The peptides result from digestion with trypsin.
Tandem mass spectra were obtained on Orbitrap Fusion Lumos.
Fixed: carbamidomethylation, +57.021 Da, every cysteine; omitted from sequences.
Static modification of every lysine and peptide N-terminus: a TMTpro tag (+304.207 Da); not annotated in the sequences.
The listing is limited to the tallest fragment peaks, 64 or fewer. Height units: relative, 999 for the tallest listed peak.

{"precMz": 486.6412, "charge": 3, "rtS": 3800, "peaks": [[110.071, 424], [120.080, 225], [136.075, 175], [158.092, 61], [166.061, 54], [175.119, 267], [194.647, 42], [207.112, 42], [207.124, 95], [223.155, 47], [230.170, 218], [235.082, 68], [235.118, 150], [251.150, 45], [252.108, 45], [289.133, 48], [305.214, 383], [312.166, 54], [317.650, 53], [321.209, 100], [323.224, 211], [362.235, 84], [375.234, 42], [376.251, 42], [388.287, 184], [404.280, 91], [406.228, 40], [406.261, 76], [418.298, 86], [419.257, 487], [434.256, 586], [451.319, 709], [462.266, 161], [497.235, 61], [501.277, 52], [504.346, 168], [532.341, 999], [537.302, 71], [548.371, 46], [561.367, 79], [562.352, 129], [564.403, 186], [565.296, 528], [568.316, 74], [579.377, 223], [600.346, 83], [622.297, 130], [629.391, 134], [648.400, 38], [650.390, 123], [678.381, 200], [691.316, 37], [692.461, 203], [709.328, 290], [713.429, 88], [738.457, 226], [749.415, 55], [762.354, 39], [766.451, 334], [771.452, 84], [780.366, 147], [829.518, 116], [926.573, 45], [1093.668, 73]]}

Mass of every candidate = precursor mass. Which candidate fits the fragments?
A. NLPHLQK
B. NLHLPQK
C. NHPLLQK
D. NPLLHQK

A, NLPHLQK. Totals of matched b and y ions: 9 for A, 5 for B, 5 for C and 5 for D.

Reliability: very strong, 99%
Explained peaks: b2 532.341, y1 451.319, b1 419.257, imm. H 110.071, whole tag 305.214, b4 766.451, a4 738.457, y2 579.377, y3 692.461, a2 504.346, b3 629.391, y2-NH3 562.352, y4 829.518, y2-H2O 561.367, y5 926.573